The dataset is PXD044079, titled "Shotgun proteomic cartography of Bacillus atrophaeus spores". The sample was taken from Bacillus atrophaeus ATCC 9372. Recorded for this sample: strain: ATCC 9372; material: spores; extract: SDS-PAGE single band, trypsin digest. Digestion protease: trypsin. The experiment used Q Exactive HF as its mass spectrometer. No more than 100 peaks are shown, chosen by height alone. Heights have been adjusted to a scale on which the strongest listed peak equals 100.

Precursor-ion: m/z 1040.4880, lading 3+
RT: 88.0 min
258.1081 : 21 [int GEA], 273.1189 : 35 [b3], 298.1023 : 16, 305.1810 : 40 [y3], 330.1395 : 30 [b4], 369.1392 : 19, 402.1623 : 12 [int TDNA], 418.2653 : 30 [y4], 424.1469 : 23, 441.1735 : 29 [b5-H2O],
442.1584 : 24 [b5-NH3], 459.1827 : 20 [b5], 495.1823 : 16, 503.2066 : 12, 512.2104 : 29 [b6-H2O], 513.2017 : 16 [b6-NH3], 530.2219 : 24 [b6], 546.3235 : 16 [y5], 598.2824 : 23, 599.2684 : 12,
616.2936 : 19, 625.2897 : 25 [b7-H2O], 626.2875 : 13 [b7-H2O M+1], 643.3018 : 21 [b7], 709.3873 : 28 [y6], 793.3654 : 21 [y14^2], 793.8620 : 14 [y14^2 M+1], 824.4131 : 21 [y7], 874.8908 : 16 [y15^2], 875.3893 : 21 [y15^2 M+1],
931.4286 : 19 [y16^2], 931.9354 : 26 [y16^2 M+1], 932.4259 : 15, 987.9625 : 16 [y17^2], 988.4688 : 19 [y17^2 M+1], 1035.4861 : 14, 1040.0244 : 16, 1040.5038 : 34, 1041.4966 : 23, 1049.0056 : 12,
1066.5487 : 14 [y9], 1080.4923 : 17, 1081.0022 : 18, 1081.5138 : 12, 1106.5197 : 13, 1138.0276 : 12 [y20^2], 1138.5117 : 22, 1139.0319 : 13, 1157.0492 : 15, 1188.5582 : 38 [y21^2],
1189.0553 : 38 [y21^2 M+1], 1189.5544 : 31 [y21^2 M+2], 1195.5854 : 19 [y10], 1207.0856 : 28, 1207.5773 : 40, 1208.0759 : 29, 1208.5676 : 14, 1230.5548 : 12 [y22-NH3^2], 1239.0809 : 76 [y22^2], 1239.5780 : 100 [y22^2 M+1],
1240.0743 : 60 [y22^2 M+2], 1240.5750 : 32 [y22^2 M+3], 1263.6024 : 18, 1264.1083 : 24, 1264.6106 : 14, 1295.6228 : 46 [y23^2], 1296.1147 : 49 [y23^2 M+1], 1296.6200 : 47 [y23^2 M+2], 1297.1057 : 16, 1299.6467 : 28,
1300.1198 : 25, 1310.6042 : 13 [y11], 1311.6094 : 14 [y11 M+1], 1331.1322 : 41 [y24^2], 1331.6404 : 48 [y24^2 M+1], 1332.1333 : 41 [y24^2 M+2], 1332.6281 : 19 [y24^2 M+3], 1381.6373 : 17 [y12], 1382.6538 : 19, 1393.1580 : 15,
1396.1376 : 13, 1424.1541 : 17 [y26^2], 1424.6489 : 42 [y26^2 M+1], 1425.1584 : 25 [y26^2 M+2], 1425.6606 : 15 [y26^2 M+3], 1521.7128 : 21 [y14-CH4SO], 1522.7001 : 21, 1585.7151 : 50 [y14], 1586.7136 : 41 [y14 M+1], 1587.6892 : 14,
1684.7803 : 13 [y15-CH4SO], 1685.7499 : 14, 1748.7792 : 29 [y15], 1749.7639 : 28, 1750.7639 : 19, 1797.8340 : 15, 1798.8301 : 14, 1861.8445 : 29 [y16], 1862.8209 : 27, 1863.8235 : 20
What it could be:
1) SGQGEALTTDNAILYGM(+15.99)ADENKDYQLTGK, 99%
PTMs: oxidation on M17
Elemental formula: C131H207N35O51S
Error: +0.7 ppm
Share of listed intensity explained: 67%
Backbone bonds with an ion: 20 of 28
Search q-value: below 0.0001
Protein: Glutamine ABC transporter (Glutamine-binding lipoprotein) (BATR1942_11435, A0ABM5LZH1)
Location: 198-226
Protein's organism: Bacillus atrophaeus
Neutral mass: 3118.442 Da